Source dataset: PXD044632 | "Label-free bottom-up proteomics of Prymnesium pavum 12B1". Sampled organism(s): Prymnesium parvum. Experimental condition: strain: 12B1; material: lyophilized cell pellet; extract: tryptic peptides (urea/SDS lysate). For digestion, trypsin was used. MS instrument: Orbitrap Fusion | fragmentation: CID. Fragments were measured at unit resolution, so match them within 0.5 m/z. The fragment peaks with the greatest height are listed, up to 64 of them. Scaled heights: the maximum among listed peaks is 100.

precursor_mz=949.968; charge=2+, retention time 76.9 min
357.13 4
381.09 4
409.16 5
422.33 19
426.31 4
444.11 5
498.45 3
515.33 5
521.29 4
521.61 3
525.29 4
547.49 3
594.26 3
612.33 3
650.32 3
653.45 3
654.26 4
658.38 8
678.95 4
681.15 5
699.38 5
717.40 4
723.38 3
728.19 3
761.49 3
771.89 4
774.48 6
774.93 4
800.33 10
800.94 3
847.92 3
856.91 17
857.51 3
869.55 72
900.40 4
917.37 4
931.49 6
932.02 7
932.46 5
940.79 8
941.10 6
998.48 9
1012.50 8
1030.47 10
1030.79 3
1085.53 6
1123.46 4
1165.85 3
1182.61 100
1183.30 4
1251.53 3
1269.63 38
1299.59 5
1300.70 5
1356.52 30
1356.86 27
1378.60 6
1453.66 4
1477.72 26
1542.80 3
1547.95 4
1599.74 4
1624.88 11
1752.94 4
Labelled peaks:
422.33 y3 +FQK
521.29 y4 +V
658.38 y5 +H
869.55 y7 +PN
998.48 y8 +E
1085.53 y9 +S
1182.61 y10 +P
1269.63 y11 +S
1356.52 y12 +S
678.95 y12^2+
1542.80 y13 +W
771.89 y13^2+
1599.74 y14 +G
800.33 y14^2+
856.91 y15^2+ +L
900.40 y16^2+ +S
357.13 b4
717.40 b7 +WSS
1030.47 b10 +PSE
1378.60 b13 +PNH
1477.72 b14 +V
1624.88 b15 +F
1752.94 b16 +Q
1251.53 y11-18
525.29 b5-18
612.33 b6-18
699.38 b7-18
1012.50 b10-18
515.33 a5
941.10 p-18^2+
Sequence: VSLGWSSPSEPNHVFQK
P(correct): 99%
Also possible: none close
Chemical formula: C86H127N23O26; Share of listed intensity explained: 73%; Backbone bonds with an ion: 15 of 16; Observed mass: 1897.921 Da; Order taken from the database: P11-N12